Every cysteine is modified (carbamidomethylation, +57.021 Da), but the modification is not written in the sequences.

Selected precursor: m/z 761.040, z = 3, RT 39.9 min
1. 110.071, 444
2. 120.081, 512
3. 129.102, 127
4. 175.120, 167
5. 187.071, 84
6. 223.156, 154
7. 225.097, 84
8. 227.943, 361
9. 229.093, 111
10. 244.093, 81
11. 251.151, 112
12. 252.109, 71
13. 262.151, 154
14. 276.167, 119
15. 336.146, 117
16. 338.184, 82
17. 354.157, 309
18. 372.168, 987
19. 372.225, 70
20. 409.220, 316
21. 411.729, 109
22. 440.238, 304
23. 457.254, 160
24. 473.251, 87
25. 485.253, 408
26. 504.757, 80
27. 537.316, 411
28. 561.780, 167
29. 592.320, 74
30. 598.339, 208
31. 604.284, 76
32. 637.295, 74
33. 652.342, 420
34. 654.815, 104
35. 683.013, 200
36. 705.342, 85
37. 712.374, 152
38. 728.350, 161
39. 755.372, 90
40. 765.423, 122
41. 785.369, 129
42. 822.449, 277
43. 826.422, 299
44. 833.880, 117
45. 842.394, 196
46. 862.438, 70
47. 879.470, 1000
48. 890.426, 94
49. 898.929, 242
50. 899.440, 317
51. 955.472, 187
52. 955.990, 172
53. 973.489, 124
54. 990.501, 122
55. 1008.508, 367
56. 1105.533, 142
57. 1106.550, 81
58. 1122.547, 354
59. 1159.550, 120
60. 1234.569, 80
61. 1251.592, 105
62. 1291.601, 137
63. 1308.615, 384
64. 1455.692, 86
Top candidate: FSHILNNFGENEGGIDKFSR
ID confidence: very high, 99%
Lower-ranked matches: none found
Modified residues: none | Formula: C101H149N29O32 | Monoisotopic mass: 2280.0923 Da | Explained intensity: 85% | Observed mass: 2280.098 Da
Marked peaks:
1. 110.071, 444 <Imm-H>
2. 120.081, 512 <Imm-F>
3. 129.102, 127 <unknown>
4. 175.120, 167 <y1>
5. 187.071, 84 <internal GE>
6. 223.156, 154 <internal HI-CO>
7. 225.097, 84 <internal SH>
8. 227.943, 361 <unknown>
9. 229.093, 111 <internal NN>
10. 244.093, 81 <internal EN>
11. 251.151, 112 <internal HI>
12. 252.109, 71 <unknown>
13. 262.151, 154 <y2>
14. 276.167, 119 <unknown>
15. 336.146, 117 <unknown>
16. 338.184, 82 <internal SHI>
17. 354.157, 309 <b3-H2O>
18. 372.168, 987 <b3>
19. 372.225, 70 <unknown>
20. 409.220, 316 <y3>
21. 411.729, 109 <y7²⁺>
22. 440.238, 304 <y8²⁺>
23. 457.254, 160 <a4>
24. 473.251, 87 <unknown>
25. 485.253, 408 <b4>
26. 504.757, 80 <y9²⁺>
27. 537.316, 411 <y4>
28. 561.780, 167 <y10²⁺>
29. 592.320, 74 <unknown>
30. 598.339, 208 <b5>
31. 604.284, 76 <unknown>
32. 637.295, 74 <b11²⁺>
33. 652.342, 420 <y5>
34. 654.815, 104 <y12²⁺>
35. 683.013, 200 <unknown>
36. 705.342, 85 <unknown>
37. 712.374, 152 <b6>
38. 728.350, 161 <y13²⁺>
39. 755.372, 90 <precursor-NH3³⁺>
40. 765.423, 122 <y6>
41. 785.369, 129 <y14²⁺>
42. 822.449, 277 <y7>
43. 826.422, 299 <b7>
44. 833.880, 117 <y15-NH3²⁺>
45. 842.394, 196 <y15²⁺>
46. 862.438, 70 <y8-NH3>
47. 879.470, 1000 <y8>
48. 890.426, 94 <y16-NH3²⁺>
49. 898.929, 242 <y16²⁺>
50. 899.440, 317 <unknown>
51. 955.472, 187 <y17²⁺>
52. 955.990, 172 <unknown>
53. 973.489, 124 <b8>
54. 990.501, 122 <y9-H2O>
55. 1008.508, 367 <y9>
56. 1105.533, 142 <y10-NH3>
57. 1106.550, 81 <unknown>
58. 1122.547, 354 <y10>
59. 1159.550, 120 <b10>
60. 1234.569, 80 <y11-NH3>
61. 1251.592, 105 <y11>
62. 1291.601, 137 <y12-NH3>
63. 1308.615, 384 <y12>
64. 1455.692, 86 <y13>

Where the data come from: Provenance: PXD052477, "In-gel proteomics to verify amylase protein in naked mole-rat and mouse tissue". Species in the dataset: Mus musculus and Heterocephalus glaber. Digestion was done with trypsin. Note that the data were acquired on Orbitrap Exploris 480 with HCD fragmentation.